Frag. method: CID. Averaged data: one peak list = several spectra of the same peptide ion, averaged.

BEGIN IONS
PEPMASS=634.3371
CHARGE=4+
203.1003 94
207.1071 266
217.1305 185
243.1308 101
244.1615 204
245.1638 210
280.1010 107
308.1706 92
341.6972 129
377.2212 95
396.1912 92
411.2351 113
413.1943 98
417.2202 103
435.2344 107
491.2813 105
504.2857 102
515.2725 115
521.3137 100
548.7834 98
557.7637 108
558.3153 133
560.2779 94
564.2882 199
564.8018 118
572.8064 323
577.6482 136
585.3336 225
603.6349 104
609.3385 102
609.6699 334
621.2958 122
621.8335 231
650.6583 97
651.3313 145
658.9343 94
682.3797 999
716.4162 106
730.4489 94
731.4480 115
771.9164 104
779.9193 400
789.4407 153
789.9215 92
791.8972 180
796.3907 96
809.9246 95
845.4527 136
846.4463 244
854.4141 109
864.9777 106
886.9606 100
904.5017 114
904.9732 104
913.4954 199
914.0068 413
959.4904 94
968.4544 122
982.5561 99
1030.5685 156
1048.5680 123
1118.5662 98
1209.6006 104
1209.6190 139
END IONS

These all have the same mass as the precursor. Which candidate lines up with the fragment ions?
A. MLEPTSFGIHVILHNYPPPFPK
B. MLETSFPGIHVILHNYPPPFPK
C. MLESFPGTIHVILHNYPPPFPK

Pick B, MLETSFPGIHVILHNYPPPFPK. In terms of matched b and y ions, the counts are 11 for A, 14 for B and 11 for C.

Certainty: 0.99
Peaks accounted for:
ion	m/z
y(6)	682.3797
y(16)²⁺ 13C	914.0068
y(13)²⁺	779.9193
y(5)	585.3336
y(2)	244.1615
y(16)²⁺	913.4954
a(2)	217.1305
y(18)²⁺	1030.5685
y(10)	1209.6190
y(7)	845.4527
y(6)²⁺	341.6972
y(15)²⁺	864.9777
y(16)-NH3²⁺	904.9732
internal PGIHV	504.2857
y(16)³⁺	609.3385
y(9)²⁺	548.7834
b(17)³⁺	650.6583
y(8)	959.4904
internal GIH	308.1706